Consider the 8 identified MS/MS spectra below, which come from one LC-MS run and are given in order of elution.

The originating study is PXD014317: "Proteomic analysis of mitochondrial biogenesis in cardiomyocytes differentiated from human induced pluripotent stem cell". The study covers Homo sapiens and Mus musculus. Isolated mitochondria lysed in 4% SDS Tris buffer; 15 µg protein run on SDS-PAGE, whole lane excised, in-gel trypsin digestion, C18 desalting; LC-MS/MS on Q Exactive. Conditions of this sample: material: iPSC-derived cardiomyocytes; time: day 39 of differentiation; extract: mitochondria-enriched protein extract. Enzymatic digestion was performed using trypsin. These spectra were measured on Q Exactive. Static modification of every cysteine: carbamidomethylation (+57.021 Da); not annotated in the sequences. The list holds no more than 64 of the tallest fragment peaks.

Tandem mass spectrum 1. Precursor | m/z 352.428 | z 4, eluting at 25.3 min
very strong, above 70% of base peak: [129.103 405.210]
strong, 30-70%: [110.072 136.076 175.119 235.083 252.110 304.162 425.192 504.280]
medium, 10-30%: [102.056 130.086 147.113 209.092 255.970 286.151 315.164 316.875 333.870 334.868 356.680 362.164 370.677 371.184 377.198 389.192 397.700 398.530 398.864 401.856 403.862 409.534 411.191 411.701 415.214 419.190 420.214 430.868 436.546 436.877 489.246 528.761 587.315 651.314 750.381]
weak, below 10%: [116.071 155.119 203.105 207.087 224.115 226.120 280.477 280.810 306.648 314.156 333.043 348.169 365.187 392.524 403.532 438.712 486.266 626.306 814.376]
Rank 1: VNHNKYM(+15.99)VTER (firm, 99%)
Ions assigned: y3 (405.210), y1 (175.119), immonium H (110.072), y2 (304.162), immonium Y (136.076), y4 (504.280), y5-CH4SO (587.315), immonium E (102.056), y9(3+) M+1 (398.864), y9(3+) (398.530), y10(3+) M+1 (436.877), y10(3+) (436.546), y2-H2O (286.151), y6-CH4SO (750.381), y5 (651.314), y8(2+) (528.761), y6 (814.376), p-NH3(4+) (348.169), y4-H2O (486.266)

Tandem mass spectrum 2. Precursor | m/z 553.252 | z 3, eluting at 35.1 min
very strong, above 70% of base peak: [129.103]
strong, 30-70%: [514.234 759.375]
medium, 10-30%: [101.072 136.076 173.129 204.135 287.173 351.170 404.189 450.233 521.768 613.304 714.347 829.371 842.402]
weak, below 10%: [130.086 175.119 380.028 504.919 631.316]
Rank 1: AKEEQQDDTVYM(+15.99)GK (good, 90%)
Ions assigned: y1-H2O (129.103), y4 (514.234), immonium Y (136.076), y3 (351.170), immonium Q (101.072), b6 (714.347), y2 (204.135), y3-CH4SO (287.173), y4-CH4SO (450.233), y5 (613.304), b7 (829.371), y1-NH3 (130.086)

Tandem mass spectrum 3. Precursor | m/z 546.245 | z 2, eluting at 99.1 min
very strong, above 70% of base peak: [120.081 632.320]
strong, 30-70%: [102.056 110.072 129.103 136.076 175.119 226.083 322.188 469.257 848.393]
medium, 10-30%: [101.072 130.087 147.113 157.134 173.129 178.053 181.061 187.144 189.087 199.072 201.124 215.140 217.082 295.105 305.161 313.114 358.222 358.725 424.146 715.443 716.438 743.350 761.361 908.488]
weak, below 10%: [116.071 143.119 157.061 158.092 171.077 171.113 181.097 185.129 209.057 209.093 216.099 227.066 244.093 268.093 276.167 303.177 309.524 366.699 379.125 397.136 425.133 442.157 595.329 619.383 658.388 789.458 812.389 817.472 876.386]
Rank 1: ENSEYFFR (firm, 99%)
Ions assigned: immonium F (120.081), y4 (632.320), y3 (469.257), y1 (175.119), y6 (848.393), y2 (322.188), immonium Y (136.076), a1 (102.056), b2-H2O (226.083), int SE-H2O (199.072), b3-H2O (313.114), y5 (761.361), y2-NH3 (305.161), int SE (217.082), y5-H2O (743.350), int SE-CO (189.087), b4-H2O (442.157), a2 (216.099), y1-NH3 (158.092), b2-NH3 (227.066), b2 (244.093)

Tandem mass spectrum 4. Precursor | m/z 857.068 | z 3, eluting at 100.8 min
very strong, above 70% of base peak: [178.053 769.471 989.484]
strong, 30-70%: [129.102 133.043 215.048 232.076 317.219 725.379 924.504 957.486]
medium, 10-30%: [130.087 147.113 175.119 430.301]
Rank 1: ACCSLGGEQGQPVHM(+15.99)GDPELLGIK (good, 90%)
Ions assigned: y7 (769.471), y19(2+) (989.484), immonium C(cam) (133.043), y3 (317.219), y9-NH3 (924.504), b2 (232.076), y19-CH4SO(2+) (957.486), y1-H2O (129.102), y4 (430.301), y1 (147.113), y1-NH3 (130.087)

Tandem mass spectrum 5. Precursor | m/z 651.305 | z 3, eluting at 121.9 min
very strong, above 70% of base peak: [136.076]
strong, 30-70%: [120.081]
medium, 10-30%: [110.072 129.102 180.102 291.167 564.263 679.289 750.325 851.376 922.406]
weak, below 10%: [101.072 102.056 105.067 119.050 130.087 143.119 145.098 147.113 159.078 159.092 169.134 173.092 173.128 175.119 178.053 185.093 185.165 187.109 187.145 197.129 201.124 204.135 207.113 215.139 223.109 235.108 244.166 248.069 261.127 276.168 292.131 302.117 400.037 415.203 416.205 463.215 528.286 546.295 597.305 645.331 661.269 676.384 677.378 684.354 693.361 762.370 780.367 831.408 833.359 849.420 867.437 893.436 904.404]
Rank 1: LM(+15.99)ATLFSSYATADTGDSGK (firm, 99%)
Ions assigned: immonium Y (136.076), immonium F (120.081), y1-H2O (129.102), y8 (750.325), y7 (679.289), y6 (564.263), y9 (851.376), y3 (291.167), y10 (922.406), y1-NH3 (130.087), b2-CH4SO (197.129), b2 (261.127), y10-H2O (904.404), b8-H2O (849.420), y1 (147.113), b5 (546.295), y5 (463.215), int AT-CO (145.098), int AT (173.092), y2 (204.135), y5-H2O(2+) (223.109), int FS (235.108), b8 (867.437), int FS-CO (207.113), int TL (215.139), int TL-CO (187.145), y2-NH3 (187.109), b5-H2O (528.286), b4-H2O (415.203), int TG (159.078), y9-H2O (833.359), b6 (693.361)

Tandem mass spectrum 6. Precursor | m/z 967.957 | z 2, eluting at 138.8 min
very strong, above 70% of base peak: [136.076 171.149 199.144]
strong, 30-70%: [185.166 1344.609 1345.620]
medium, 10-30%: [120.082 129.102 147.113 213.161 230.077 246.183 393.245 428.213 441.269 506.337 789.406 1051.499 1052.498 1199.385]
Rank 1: VVNDYGEDSSYAELFVK (good, 90%)
Ions assigned: a2 (171.149), immonium Y (136.076), b2 (199.144), y12 M+1 (1345.620), y12 (1344.609), immonium F (120.082), int ND (230.077), y1 (147.113), y3 (393.245), y1-H2O (129.102), y4 (506.337), y2 (246.183), b4 (428.213)

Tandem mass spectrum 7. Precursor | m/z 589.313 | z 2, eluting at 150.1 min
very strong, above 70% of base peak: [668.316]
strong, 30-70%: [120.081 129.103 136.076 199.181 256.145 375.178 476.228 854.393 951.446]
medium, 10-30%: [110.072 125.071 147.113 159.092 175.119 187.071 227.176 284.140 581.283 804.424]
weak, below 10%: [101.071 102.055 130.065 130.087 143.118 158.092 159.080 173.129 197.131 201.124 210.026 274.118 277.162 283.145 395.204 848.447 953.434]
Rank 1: ILPWSWYGR (firm, 99%)
Ions assigned: y5 (668.316), y7 (951.446), y6 (854.393), a2 (199.181), int PW-CO (256.145), immonium Y (136.076), y7(2+) (476.228), int PW (284.140), immonium W (159.092), y1 (175.119), b2 (227.176), y4 (581.283), y3 (395.204), int WS (274.118), y1-NH3 (158.092)

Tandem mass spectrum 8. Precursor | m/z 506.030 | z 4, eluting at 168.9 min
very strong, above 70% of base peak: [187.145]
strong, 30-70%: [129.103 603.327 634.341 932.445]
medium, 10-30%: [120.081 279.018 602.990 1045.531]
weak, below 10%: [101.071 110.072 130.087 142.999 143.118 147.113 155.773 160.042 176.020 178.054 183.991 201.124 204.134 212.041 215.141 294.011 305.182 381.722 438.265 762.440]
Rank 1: TLFGRDLLDDLKSELTGK (good, 90%)
Ions assigned: a2 (187.145), y1-H2O (129.103), y16(3+) M+1 (603.327), y6 (634.341), immonium F (120.081), y16(3+) (602.990), y8(2+) (438.265), y7(2+) (381.722), y1 (147.113), y7 (762.440), y3 (305.182), b2 (215.141), y4-NH3(2+) (201.124), y1-NH3 (130.087), y2 (204.134)